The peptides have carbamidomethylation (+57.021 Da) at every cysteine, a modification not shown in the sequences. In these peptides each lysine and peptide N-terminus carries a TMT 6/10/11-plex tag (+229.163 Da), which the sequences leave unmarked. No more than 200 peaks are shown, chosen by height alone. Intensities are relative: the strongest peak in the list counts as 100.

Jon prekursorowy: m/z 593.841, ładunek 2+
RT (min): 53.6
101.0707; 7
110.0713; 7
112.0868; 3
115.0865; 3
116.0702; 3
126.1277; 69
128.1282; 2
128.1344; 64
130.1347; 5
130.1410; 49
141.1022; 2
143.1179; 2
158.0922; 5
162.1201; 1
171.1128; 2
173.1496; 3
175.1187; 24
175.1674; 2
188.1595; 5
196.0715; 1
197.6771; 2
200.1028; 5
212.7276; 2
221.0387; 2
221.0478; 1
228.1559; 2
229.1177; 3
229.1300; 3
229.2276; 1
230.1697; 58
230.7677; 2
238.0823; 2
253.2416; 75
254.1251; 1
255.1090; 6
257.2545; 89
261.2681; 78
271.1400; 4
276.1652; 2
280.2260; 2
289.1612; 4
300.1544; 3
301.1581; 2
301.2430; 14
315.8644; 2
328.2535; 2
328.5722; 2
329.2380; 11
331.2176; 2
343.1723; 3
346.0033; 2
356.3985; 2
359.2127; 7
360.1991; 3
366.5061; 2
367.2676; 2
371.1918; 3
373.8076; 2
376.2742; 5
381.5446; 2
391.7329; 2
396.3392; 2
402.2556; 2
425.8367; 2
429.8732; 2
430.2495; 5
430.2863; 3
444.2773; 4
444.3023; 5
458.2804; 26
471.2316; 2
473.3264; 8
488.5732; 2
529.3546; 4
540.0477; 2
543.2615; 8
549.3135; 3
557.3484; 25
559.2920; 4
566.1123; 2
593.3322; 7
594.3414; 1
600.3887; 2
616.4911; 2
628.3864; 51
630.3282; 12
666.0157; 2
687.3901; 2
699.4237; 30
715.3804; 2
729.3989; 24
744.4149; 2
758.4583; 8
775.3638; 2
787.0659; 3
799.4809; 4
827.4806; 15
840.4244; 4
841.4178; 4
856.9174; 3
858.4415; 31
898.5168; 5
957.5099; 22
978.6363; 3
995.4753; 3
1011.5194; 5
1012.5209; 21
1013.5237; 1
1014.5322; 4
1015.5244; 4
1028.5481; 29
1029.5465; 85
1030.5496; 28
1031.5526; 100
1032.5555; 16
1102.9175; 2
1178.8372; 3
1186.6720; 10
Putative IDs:
* VEVAAQANR (very strong, 99%)
PTMs: only the fixed ones
Elemental formula: C47[13C]4H88N15[15N]O16
Bonds covered: 8 of 8
Protein match: 14-3-3 protein gamma/eta (MGAL_10B084759, A0A8B6CDR3)
Organism: Mytilus galloprovincialis
Observed mass: 1185.667 Da
Residues whose order the peaks leave open: none
Explained peaks:
- y1+, 175.1187
- y2+, 289.1612
- y3+, 360.1991
- y5+, 559.2920
- y6+, 630.3282
- y7+, 729.3989
- y8+, 858.4415
- b1+, 329.2380
- b2+, 458.2804
- b3+, 557.3484
- b4+, 628.3864
- b5+, 699.4237
- b6+, 827.4806
- b7+, 898.5168
- y1-NH3+, 158.0922
- y3-NH3+, 343.1723
- y4-NH3+, 471.2316
- y8-H2O+, 840.4244
- y8-NH3+, 841.4178
- a1+, 301.2430
- a2+, 430.2863
- a3+, 529.3546
- a4+, 600.3887
- a6+, 799.4809
- parent+, 1186.6720
- internal AAQ, 271.1400
- internal EVA, 300.1544
- internal EVAA, 371.1918
- immonium Q, 101.0707
- immonium R-NH3, 112.0868
- whole tag, 230.1697
- reporter, 126.1277
- reporter, 128.1282
- reporter, 128.1344
- reporter, 130.1347
- reporter, 130.1410

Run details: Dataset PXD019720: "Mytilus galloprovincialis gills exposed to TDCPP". Organism(s): Mytilus galloprovincialis. Conditions of this sample: run type: fraction series; material: gills; mixed conditions: control, solvent control (acetone) and TDCPP 10 µg/L at 7 and 28 days; extract: high pH reversed-phase peptide fraction; fraction: fraction 3. The sample was digested using trypsin. Spectra from LTQ Orbitrap Elite.